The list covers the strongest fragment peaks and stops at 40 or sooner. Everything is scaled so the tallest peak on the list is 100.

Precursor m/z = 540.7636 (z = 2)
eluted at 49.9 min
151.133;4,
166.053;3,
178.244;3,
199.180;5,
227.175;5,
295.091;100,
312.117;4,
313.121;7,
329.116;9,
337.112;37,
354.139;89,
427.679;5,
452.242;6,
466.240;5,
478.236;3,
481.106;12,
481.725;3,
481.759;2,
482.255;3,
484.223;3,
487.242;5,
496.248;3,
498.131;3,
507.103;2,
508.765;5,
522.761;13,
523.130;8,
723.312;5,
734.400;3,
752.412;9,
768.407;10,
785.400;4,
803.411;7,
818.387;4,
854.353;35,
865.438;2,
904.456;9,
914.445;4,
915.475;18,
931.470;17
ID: ILMGHSLYM(ox)
Match confidence: strong
Not ruled out: ILM(ox)GHSLYM (very weak)
The fragments leave the site open.
Modifications: oxidation on M9 | Mass error: -1.6 ppm | Explained intensity: 22% | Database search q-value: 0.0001 | From protein: Protein TALPID3 (KIAA0586, Q9BVV6) | Location: 1339-1347 | Species: Homo sapiens | Precursor neutral mass: 1079.513 Da
What each peak is for the first candidate:
166.053,y(1)
199.180,a(2)
227.175,b(2)
329.116,y(2)
427.679,y(7)(2+)
484.223,y(8)(2+)
508.765,p-64(2+)
723.312,y(6)
734.400,b(7)-18
752.412,b(7)
854.353,y(7)
915.475,b(8)

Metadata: This one is from Homo sapiens. Conditions of this sample: material: CD34-enriched hematopoietic progenitor cells from mobilized blood; clinical group: benign (no hematological malignancy); extract: HLA class I peptides (W6/32 immunoaffinity); method: nano-LC-MS/MS, Orbitrap Fusion Lumos, CID, positive. Note that the peptides were measured with no protease digestion. Fragmentation was done with CID.